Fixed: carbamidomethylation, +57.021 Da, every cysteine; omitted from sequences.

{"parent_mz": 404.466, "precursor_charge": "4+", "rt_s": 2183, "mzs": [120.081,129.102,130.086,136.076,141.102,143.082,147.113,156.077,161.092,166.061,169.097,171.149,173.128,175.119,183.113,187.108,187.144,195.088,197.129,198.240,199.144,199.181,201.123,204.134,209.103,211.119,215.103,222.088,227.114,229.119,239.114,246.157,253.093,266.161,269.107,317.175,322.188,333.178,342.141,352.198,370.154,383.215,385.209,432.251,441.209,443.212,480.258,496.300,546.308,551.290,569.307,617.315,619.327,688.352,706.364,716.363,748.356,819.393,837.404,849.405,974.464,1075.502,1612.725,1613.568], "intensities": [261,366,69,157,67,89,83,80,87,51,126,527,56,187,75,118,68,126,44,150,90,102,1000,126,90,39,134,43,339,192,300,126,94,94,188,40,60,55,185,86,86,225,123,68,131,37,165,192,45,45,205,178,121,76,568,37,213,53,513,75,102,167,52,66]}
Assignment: VVDLITHMHKVDHA
Certainty: high
Mods: none
Intensity explained: 35%
Organism: Schistosoma mansoni
Residues whose order the peaks leave open: D3-I5, H13-A14
Fragment annotation:
- y(2), 227.114
- y(3), 342.141
- y(4), 441.209
- y(5), 569.307
- y(6), 706.364
- y(7), 837.404
- y(8), 974.464
- y(9), 1075.502
- b(2), 199.144
- y(2)-H2O, 209.103
- y(5)-H2O, 551.290
- y(6)-H2O, 688.352
- y(7)-H2O, 819.393
- a(2), 171.149
- int ITH, 352.198
- int THM, 370.154
- int HKVD, 480.258

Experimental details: Sampled organism(s): Schistosoma mansoni. Conditions of this sample: material: esophageal fragment; time: adult, 45 days after mouse infection. The protease here was trypsin.